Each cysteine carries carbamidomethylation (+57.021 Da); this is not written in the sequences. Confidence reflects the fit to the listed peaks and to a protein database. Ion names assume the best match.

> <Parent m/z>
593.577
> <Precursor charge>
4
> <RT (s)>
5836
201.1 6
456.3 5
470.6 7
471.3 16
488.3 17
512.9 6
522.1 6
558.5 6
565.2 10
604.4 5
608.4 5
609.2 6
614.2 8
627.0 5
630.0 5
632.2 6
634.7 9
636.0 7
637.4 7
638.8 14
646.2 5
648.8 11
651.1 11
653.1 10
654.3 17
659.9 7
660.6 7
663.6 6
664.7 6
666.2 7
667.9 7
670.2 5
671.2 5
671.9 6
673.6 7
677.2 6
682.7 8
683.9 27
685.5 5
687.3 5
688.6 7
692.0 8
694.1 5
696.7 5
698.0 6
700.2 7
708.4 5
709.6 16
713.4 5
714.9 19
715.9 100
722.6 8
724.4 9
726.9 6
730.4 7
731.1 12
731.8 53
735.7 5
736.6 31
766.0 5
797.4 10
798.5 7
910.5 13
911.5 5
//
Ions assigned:
m/z 715.9: b_12²⁺
m/z 731.8: y_13²⁺
m/z 736.6: b_19³⁺
m/z 488.3: y_13³⁺
m/z 471.3: y_4
m/z 910.5: b_7
m/z 653.1: y_17³⁺
m/z 797.4: b_6
m/z 634.7: b_16³⁺
m/z 614.2: y_11²⁺
m/z 201.1: a_2
m/z 608.4: b_10²⁺
m/z 766.0: b_13²⁺
m/z 911.5: b_7 13C
Likeliest peptide: DIWLRIIPHATDVNKKASFF
Reliability: 99%
Mods: none; Molecular formula: C112H171N29O28; Monoisotopic mass: 2370.2848 Da; Matched intensity: 42%; Bonds covered: 9 of 19; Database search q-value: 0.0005; Protein: L-2-aminoadipate reductase (lys1, P40976); Protein positions: 891-910; Taxon: Schizosaccharomyces pombe; Order not shown by the fragments: D1-W3, L4-I6, P8-H9, T11-D12, N14-K16, A17-F19

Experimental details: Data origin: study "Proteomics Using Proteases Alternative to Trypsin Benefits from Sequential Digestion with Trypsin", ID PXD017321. Organism of origin: Schizosaccharomyces pombe OY26. Experimental condition: strain: oy26; material: whole cell lysate; extract: in-gel digest with AspN. Proteins were subjected to digestion with Asp-N. MS instrument: LTQ Orbitrap Elite | fragmentation: CID. MS2 resolution: low (0.5 m/z tolerance).